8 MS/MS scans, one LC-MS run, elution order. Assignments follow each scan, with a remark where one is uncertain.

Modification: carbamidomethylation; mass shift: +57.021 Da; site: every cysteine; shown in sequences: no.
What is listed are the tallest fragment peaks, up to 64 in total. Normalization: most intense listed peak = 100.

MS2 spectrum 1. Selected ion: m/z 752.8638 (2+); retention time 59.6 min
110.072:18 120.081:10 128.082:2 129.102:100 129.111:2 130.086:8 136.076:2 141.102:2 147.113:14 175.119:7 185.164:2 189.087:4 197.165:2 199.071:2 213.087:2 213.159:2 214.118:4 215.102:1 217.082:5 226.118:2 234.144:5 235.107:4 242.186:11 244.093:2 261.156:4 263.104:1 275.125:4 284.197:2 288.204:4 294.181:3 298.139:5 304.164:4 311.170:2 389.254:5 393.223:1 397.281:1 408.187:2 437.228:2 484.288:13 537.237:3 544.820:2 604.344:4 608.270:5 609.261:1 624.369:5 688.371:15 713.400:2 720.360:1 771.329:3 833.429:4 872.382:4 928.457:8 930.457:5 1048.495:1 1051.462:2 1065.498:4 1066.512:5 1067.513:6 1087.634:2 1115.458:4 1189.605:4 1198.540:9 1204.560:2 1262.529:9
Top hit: IKFNETYAEM(ox)NK at M+1 (secure)
Intensity explained: 53%
Bond coverage: 9 of 11
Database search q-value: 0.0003
Taxon: Taeniopygia guttata
Measured neutral mass: 1503.713 Da (M+1 peak)
Ions assigned: 120.08 (F immonium), 129.10 (y1-H2O), 130.09 (y1-NH3), 136.08 (Y immonium), 147.11 (y1), 242.19 (b2), 261.16 (y2), 389.25 (b3), 408.19 (y3), 537.24 (y4), 608.27 (y5), 720.36 (prec-CH4SO++), 771.33 (y6), 872.38 (y7), 1051.46 (y9-CH4SO), 1115.46 (y9), 1198.54 (y10-CH4SO), 1262.53 (y10)

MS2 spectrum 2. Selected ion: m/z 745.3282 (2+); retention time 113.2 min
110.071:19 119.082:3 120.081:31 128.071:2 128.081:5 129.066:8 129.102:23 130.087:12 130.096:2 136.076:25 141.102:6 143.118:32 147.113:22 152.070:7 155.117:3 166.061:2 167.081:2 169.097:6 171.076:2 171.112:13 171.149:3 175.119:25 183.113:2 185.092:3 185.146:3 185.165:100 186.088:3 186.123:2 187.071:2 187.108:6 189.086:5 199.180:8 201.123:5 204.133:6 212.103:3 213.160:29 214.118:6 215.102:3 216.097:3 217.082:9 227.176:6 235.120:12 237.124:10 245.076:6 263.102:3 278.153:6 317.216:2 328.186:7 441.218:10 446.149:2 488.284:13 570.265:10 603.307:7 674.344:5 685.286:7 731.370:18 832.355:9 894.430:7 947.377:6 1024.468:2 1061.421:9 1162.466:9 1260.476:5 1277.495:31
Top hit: LVDTNN(deam)FDEYMK (probable)
Intensity explained: 59%
Bond coverage: 10 of 11
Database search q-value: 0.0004
Measured neutral mass: 1488.642 Da
Ions assigned: 120.08 (F immonium), 129.10 (y1-H2O), 130.09 (y1-NH3), 136.08 (Y immonium), 147.11 (y1), 185.17 (a2), 187.11 (int(VD-CO)), 189.09 (int(DT-CO)), 213.16 (b2), 215.10 (int(VD)), 216.10 (int(TN)), 217.08 (int(DT)), 245.08 (int(DE)), 263.10 (int(N(deam)F)), 278.15 (y2), 328.19 (b3), 441.22 (y3), 446.15 (int(DTNN(deam))), 570.27 (y4), 685.29 (y5), 832.36 (y6), 947.38 (y7), 1061.42 (y8), 1162.47 (y9), 1260.48 (y10-NH3), 1277.50 (y10)

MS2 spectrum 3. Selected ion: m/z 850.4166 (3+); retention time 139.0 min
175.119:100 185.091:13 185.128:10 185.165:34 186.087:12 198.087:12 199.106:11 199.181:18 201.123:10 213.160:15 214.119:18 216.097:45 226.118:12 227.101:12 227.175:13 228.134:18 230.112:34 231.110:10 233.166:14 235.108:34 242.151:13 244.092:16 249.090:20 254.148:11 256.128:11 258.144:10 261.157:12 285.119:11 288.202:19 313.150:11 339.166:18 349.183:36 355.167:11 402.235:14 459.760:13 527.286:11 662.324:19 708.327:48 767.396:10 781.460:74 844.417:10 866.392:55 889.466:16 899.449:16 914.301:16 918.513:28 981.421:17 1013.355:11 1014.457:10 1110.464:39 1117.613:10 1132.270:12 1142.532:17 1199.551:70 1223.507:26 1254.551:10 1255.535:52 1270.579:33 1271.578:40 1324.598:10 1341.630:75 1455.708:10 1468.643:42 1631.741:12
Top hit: (+26)-RGDVLTLHYSGTLEDGTPFDSSR (uncertain)
Measured neutral mass: 2548.228 Da
Ions assigned: 175.12 (y1), 256.13 (int(GTP)), 349.18 (y3), 355.17 (b3), 459.76 (b8++), 708.33 (y6), 781.46 (b7), 844.42 (prec-H2O+++), 866.39 (y8), 918.51 (b8), 981.42 (y9), 1110.46 (y10), 1324.60 (y12), 1468.64 (y14), 1631.74 (y15)

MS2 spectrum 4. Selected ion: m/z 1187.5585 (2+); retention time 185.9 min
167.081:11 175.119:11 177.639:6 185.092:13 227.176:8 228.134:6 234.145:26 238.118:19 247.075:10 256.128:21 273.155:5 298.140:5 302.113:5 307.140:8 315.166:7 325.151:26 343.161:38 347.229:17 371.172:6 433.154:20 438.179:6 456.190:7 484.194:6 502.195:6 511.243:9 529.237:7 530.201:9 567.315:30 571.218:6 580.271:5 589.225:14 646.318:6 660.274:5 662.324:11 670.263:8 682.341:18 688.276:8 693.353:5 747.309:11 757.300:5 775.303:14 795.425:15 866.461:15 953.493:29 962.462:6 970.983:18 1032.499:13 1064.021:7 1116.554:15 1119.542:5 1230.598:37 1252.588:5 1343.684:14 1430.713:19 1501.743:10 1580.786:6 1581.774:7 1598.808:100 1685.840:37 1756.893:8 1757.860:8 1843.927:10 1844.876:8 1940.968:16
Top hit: MDWPSASPASINYSALDGYLSK at M+1 (secure)
Intensity explained: 77%
Bond coverage: 18 of 21
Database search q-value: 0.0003
Taxon: Taeniopygia guttata
Measured neutral mass: 2373.102 Da (M+1 peak)
Ions assigned: 167.08 (int(PS-H2O)), 185.09 (int(PS)), 228.13 (int(IN)), 234.15 (y2), 238.12 (int(PSA-H2O)), 247.08 (b2), 256.13 (int(PSA)), 302.11 (int(DW)), 315.17 (int(SIN)), 343.16 (int(PSAS)), 347.23 (y3), 371.17 (int(WPS)), 433.15 (b3), 530.20 (b4), 567.32 (y5), 646.32 (int(PASINY)), 670.26 (b6-H2O), 682.34 (y6), 688.28 (b6), 747.31 (a7), 757.30 (b7-H2O), 775.30 (b7), 795.43 (y7), 866.46 (y8), 953.49 (y9), 962.46 (y19-NH3++), 970.98 (y19++), 1064.02 (y20++), 1116.55 (y10), 1230.60 (y11), 1343.68 (y12), 1430.71 (y13), 1501.74 (y14), 1580.79 (y15-H2O), 1581.77 (y15-NH3), 1598.81 (y15), 1685.84 (y16), 1756.89 (y17), 1940.97 (y19)

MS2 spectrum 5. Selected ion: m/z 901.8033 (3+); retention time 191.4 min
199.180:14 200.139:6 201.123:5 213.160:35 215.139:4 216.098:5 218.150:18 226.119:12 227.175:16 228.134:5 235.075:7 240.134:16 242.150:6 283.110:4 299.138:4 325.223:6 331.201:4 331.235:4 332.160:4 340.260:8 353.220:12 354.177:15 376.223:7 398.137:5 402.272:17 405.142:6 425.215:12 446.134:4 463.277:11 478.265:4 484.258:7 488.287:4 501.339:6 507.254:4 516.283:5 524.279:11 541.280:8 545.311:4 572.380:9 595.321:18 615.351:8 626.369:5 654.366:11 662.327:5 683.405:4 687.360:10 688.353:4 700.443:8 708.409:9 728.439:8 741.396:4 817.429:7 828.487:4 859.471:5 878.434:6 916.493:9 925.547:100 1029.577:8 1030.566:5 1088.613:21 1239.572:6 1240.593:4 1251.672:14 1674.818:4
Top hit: LVYPAALMGISTSM(ox)YYPQQAVAIAK at M+1 (secure)
Intensity explained: 71%
Bond coverage: 17 of 24
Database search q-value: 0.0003
Taxon: Taeniopygia guttata
Measured neutral mass: 2702.388 Da (M+1 peak)
Ions assigned: 200.14 (y2-H2O), 201.12 (y2-NH3), 213.16 (b2), 218.15 (y2), 226.12 (int(PQ)), 235.08 (int(SM(ox))), 240.13 (int(PAA)), 242.15 (int(AVA)), 331.24 (y3), 332.16 (int(YPA)), 353.22 (int(PAAL)), 354.18 (int(PQQ)), 376.22 (b3), 398.14 (int(SM(ox)Y)), 402.27 (y4), 425.22 (int(PQQA)), 463.28 (y9++), 484.26 (int(PAALM)), 501.34 (y5), 524.28 (int(PQQAV)), 541.28 (int(PAALMG)), 572.38 (y6), 595.32 (int(PQQAVA)), 615.35 (b6), 683.41 (y7-NH3), 700.44 (y7), 728.44 (b7), 828.49 (y8), 859.47 (b8), 916.49 (b9), 925.55 (y9), 1029.58 (b10), 1088.61 (y10), 1251.67 (y11)

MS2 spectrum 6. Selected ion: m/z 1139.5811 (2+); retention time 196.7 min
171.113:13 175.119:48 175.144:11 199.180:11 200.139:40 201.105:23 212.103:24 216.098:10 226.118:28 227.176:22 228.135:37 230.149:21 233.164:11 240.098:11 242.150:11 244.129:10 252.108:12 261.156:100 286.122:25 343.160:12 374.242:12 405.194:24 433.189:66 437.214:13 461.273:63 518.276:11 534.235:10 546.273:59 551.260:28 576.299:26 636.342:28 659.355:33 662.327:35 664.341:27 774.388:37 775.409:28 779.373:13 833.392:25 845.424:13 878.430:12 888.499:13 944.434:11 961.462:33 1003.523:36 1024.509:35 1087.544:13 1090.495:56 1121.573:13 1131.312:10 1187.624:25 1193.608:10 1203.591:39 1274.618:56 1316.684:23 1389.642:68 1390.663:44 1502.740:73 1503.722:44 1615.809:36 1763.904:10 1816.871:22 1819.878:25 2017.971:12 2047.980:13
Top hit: KTPMGFILDALEQQEDSINK at M+1 (secure)
Intensity explained: 65%
Bond coverage: 14 of 19
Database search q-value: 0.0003
Taxon: Taeniopygia guttata
Measured neutral mass: 2277.148 Da (M+1 peak)
Ions assigned: 199.18 (int(IL-CO)), 200.14 (int(IN-CO)), 227.18 (int(IL)), 228.14 (int(IN)), 230.15 (b2), 244.13 (y2-NH3), 261.16 (y2), 286.12 (int(PMG)), 374.24 (y3), 433.19 (int(PMGF)), 461.27 (y4), 546.27 (int(PMGFI)), 576.30 (y5), 659.36 (int(PMGFIL)), 662.33 (b6), 775.41 (b7), 833.39 (y7), 888.50 (b8), 944.43 (y8-NH3), 961.46 (y8), 1003.52 (b9), 1024.51 (y18++), 1090.50 (y9), 1203.59 (y10), 1274.62 (y11), 1316.68 (b12), 1389.64 (y12), 1502.74 (y13), 1615.81 (y14), 1816.87 (b16), 1819.88 (y16), 2047.98 (y18)

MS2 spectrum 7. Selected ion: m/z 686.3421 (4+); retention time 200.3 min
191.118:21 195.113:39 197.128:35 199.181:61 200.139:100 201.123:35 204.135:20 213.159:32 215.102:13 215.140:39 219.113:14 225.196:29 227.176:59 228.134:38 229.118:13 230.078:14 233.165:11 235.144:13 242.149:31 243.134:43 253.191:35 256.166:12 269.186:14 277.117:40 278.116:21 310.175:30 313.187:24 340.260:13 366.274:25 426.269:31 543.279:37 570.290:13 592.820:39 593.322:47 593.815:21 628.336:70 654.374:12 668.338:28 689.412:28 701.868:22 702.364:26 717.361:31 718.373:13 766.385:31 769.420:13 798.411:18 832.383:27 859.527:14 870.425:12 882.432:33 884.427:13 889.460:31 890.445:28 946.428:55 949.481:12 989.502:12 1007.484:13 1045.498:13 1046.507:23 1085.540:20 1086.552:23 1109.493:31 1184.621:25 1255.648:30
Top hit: LELVHHGPMAVAFEVYNDFM(ox)LYK at M+3 (secure)
Intensity explained: 42%
Bond coverage: 12 of 22
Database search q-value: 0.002
Taxon: Taeniopygia guttata
Measured neutral mass: 2741.339 Da (M+3 peak)
Ions assigned: 215.14 (a2), 242.15 (int(AVA)), 243.13 (b2), 310.18 (y2), 543.28 (b10++), 570.29 (y4), 592.82 (b11++), 593.32 (b11++ isotope), 628.34 (b12++), 701.87 (b13++), 702.36 (b13++ isotope), 717.36 (y5), 766.39 (b14++), 832.38 (y6), 882.43 (y7-CH4SO), 946.43 (y7), 1045.50 (y8-CH4SO), 1046.51 (y8-CH4SO isotope), 1085.54 (b10), 1086.55 (b10 isotope), 1109.49 (y8), 1184.62 (b11), 1255.65 (b12)

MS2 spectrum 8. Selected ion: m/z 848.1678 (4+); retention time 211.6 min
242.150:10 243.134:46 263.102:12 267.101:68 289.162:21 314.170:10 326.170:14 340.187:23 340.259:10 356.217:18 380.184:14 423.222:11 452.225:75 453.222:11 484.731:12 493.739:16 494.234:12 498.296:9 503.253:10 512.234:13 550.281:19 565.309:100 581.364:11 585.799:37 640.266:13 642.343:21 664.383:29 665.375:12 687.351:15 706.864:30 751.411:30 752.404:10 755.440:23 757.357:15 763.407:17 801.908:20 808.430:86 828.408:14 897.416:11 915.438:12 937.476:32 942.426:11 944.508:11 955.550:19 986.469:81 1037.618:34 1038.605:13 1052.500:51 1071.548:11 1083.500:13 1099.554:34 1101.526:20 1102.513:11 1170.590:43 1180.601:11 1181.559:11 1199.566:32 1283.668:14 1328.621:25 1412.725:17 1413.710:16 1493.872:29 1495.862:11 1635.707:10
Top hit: RPPSFGDASAIALELLNSGYEFDEGSVIYNR at M+2 (favoured); else RPPSFGDASAIALELLN(deam)SGYEFDEGSVIYNR at M+1 (outside chance)
Measured neutral mass: 3388.642 Da (M+2 peak)
Ions assigned (top candidate): 243.13 (int(LE)), 263.10 (int(FD)), 289.16 (y2), 314.17 (int(ALE)), 356.22 (int(LEL)), 452.23 (y3), 484.73 (b10-H2O++), 493.74 (b10++), 550.28 (b11++), 565.31 (y4), 585.80 (b12++), 642.34 (b6), 664.38 (y5), 706.86 (b14++), 751.41 (y6), 757.36 (b7), 763.41 (b15++), 808.43 (y7), 828.41 (b8), 897.42 (b9-H2O), 915.44 (b9), 937.48 (y8), 986.47 (b10), 1052.50 (y9), 1099.55 (b11), 1170.59 (b12), 1181.56 (y10-H2O), 1199.57 (y10), 1283.67 (b13), 1328.62 (y11), 1412.73 (b14)

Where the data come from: Sampled organism(s): Taeniopygia guttata. Digestion enzyme: trypsin. Acquisition: HCD on Q Exactive.